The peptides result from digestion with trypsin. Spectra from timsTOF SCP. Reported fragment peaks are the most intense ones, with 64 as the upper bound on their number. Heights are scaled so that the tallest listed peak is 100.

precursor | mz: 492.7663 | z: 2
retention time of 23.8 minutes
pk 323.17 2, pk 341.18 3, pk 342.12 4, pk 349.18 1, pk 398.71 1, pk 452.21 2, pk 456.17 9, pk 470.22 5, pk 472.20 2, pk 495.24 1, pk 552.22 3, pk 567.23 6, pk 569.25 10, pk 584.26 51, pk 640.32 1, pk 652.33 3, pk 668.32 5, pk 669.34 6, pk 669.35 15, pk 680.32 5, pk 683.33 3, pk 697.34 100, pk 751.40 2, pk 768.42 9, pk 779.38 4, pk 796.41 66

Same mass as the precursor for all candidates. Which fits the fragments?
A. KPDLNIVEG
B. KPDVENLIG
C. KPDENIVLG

Best fit: C

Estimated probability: 0.98
What each peak is:
| m/z | ion |
|---|---|
| 697.34 | b(6) |
| 796.41 | b(7) |
| 584.26 | b(5) |
| 669.35 | a(6) |
| 569.25 | int(PDENI) |
| 456.17 | int(PDEN) |
| 768.42 | a(7) |
| 567.23 | b(5)-NH3 |
| 668.32 | int(PDENIV) |
| 680.32 | b(6)-NH3 |
| 470.22 | b(4) |
| 342.12 | int(PDE) |
| 779.38 | b(7)-NH3 |
| 341.18 | b(3) |
| 452.21 | b(4)-H2O |
| 472.20 | int(DENI) |
| 323.17 | b(3)-H2O |
| 398.71 | b(7) 2+ |
| 349.18 | b(6) 2+ |